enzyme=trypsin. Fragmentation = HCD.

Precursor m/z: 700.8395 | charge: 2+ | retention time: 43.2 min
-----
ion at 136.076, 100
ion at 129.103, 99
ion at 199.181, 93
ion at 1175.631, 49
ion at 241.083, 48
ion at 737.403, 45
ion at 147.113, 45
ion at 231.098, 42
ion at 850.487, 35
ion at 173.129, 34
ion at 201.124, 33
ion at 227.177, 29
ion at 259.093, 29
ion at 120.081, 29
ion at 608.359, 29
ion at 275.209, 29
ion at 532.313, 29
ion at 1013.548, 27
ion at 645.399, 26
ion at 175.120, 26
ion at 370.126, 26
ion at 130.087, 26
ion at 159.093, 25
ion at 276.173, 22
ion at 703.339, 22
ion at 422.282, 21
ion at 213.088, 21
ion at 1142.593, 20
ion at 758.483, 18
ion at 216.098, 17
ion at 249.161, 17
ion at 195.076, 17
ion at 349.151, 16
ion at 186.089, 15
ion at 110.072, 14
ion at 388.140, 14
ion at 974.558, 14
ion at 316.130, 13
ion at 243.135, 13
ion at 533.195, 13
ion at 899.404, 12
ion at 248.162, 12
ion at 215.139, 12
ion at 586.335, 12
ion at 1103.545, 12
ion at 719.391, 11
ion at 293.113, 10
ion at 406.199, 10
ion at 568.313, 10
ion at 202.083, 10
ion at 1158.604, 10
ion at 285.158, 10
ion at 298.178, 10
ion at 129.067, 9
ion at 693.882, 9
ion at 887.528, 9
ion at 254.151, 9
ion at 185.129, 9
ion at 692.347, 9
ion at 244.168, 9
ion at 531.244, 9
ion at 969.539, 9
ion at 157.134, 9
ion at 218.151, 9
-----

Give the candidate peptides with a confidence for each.
  EEEYIEWFKK | 99%

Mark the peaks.
136.08	immonium Y
129.10	y1-H2O
241.08	b2-H2O
737.40	y5
147.11	y1
231.10	a2
850.49	y6
259.09	b2
120.08	immonium F
608.36	y4
275.21	y2
1013.55	y7
370.13	b3-H2O
130.09	y1-NH3
159.09	immonium W
276.17	internal FK
422.28	y3
1142.59	y8
388.14	b3
316.13	internal EW
243.14	internal IE
533.20	b4-H2O
215.14	internal IE-CO
719.39	y5-H2O
293.11	internal EY
406.20	internal EYI
Probable second peptide in the scan: IISNSEIIGNITK [z=2] - b2 227.18, y2 248.16, y5 532.31, y6 645.40, y7 758.48, y8 887.53, y9 974.56, y11 1175.63